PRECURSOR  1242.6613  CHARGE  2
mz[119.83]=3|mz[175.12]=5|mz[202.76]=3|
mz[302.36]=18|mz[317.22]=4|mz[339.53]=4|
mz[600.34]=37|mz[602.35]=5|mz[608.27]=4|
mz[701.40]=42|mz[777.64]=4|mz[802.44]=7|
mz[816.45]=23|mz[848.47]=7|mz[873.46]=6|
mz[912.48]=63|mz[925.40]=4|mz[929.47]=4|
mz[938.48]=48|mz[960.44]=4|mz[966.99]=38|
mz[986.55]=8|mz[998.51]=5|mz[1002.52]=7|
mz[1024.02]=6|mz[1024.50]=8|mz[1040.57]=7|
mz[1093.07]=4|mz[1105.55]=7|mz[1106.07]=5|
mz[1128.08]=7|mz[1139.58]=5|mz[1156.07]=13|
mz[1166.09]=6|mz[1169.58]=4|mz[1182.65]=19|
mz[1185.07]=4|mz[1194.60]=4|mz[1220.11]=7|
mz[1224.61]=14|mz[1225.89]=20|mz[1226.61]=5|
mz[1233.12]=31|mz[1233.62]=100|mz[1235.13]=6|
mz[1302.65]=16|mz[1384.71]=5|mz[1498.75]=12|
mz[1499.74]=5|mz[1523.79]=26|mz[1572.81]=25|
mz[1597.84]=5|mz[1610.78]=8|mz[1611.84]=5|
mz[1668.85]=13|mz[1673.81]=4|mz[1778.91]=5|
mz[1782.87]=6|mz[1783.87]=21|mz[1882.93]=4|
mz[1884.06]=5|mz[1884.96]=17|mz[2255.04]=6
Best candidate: TKATSLVDAVNSDAAKPSQPGEGLK (prob. 90%)
Molecular formula: C105H178N30O39
Theoretical neutral mass: 2483.2867 Da
Matched intensity: 37%
Bond coverage: 14 of 24
Neutral mass: 2483.308 Da
Peak identities: y9 (912.48); y6 (600.34); b16 (1572.81); b8 (816.45); y18 (1783.87); y12 (1182.65); b19 (1884.96); b13 (1302.65); y17 (1668.85); y15 (1498.75); b10 (986.55); y10 (1040.57); y23^2 (1128.08); y16 (1597.84); b6 (602.35); y14 (1384.71); y20^2 (998.51); b24^2 (1169.58); y19 (1882.93); y3 (317.22)
Probably co-isolated: TATYNGPPASPSLSHEATPLSQTR, 2+, precursor 1242.11. Ions: y1 (175.12); b6 (608.27); y7 (802.44); b10 (960.44); y9 (1002.52); y10 (1139.58); y11 (1226.61); y14 (1523.79); y17 (1778.91)

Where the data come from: The biological source of the sample is Homo sapiens. Experimental condition: material: cultured breast cancer cells. The proteins had been digested by trypsin. MS/MS fragmentation: HCD.